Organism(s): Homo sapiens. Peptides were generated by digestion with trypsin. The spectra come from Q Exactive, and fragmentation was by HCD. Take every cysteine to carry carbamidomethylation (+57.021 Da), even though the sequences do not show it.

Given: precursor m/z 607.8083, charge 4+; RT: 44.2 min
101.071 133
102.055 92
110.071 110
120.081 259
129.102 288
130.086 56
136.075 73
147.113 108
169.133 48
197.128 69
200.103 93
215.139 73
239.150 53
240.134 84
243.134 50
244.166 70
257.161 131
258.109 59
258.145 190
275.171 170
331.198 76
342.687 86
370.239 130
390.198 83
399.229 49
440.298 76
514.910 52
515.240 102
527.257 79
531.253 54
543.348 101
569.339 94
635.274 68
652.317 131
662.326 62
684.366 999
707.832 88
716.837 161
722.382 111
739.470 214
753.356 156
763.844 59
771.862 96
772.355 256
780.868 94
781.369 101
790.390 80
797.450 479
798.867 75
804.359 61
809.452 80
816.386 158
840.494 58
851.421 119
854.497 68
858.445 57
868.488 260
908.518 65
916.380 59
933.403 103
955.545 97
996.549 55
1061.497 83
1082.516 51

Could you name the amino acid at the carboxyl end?
That is lysine (K).

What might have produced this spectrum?
VRALEDLAQELEKENYHDQK - 0.99

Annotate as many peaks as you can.
101.071,imm(Q)
102.055,imm(E)
110.071,imm(H)
120.081,b2-NH3^2+
129.102,y1-H2O
130.086,y1-NH3
136.075,imm(Y)
147.113,y1
200.103,internal AQ
215.139,internal LE-CO
239.150,b2-NH3
243.134,internal LE
257.161,y2-H2O
258.109,internal QE
258.145,y2-NH3
275.171,y2
342.687,b6^2+
390.198,y3
399.229,b7^2+
440.298,b4
527.257,y4
531.253,y8^2+
569.339,b5
652.317,y10^2+
684.366,b6
707.832,y11-H2O^2+
716.837,y11^2+
771.862,y12-H2O^2+
772.355,y12-NH3^2+
780.868,y12^2+
781.369,y12^2+ 13C
797.450,b7
804.359,y6
816.386,y13^2+
840.494,a8
868.488,b8
916.380,y7-NH3
933.403,y7
996.549,b9
1061.497,y8

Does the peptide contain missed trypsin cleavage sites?
Missed sites: 2, after R2 and K13.

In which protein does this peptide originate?
Spectrin beta chain, erythrocytic (SPTB, P11277), residues 478 to 497.

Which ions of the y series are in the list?
y1, y2, y3, y4, y6, y7, y8, y10, y11, y12 and y13.